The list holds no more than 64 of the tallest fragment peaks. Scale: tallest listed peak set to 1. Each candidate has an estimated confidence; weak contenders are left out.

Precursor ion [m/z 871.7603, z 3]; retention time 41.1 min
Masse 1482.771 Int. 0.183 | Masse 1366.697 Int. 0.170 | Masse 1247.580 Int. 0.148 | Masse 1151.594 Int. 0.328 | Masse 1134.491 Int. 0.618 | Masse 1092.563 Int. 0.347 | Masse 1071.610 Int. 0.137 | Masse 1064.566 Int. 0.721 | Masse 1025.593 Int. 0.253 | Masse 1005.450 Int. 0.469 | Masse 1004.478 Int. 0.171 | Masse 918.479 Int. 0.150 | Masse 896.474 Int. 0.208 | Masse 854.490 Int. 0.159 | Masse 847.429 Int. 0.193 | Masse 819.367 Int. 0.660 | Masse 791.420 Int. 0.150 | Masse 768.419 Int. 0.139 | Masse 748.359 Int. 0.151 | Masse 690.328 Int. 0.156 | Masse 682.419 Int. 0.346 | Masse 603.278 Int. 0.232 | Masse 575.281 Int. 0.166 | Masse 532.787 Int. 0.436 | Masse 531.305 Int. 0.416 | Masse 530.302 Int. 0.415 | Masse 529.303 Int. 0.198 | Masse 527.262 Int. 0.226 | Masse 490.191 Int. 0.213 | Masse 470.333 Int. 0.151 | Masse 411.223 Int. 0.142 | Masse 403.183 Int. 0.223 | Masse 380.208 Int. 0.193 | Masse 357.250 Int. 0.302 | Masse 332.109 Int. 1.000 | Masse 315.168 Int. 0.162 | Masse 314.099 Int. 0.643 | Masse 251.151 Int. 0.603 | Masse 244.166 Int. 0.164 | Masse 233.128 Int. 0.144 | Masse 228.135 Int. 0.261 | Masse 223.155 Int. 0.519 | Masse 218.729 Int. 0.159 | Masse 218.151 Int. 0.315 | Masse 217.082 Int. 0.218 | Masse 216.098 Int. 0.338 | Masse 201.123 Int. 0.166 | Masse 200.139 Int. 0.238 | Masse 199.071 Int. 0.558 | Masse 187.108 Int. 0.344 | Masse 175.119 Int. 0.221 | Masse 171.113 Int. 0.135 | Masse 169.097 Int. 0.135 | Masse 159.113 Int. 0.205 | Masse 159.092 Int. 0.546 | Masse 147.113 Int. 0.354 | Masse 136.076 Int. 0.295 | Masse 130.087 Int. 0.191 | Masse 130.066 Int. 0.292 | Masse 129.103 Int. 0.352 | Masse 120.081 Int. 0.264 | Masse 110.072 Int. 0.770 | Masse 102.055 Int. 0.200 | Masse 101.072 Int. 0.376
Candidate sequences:
* HLFEYEWELSQSPAGAHQWVAK (confidence 99%)
Bond coverage: 14 of 21 | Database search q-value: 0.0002 | Residues the ladder does not order: H1-L2, F3-E4, S10-Q11, P13-A14, G15-A16, H17-W19
Assignments: 101.072: Imm-Q, 102.055: Imm-E, 110.072: Imm-H, 120.081: Imm-F, 129.103: y1-H2O, 130.087: y1-NH3, 136.076: Imm-Y, 147.113: y1, 159.092: Imm-W, 159.113: y3 2+, 169.097: int(PA), 171.113: int(VA), 200.139: y2-H2O, 201.123: y2-NH3, 216.098: int(SQ), 218.151: y2, 223.155: a2, 251.151: b2, 380.208: b3-H2O, 527.262: b4, 532.787: y10 2+, 690.328: b5, 768.419: y6, 819.367: b6, 896.474: y8, 1005.450: b7, 1064.566: y10, 1134.491: b8, 1151.594: y11, 1247.580: b9, 1366.697: y13

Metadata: Proteolysis: trypsin. Note that the instrument was Q Exactive.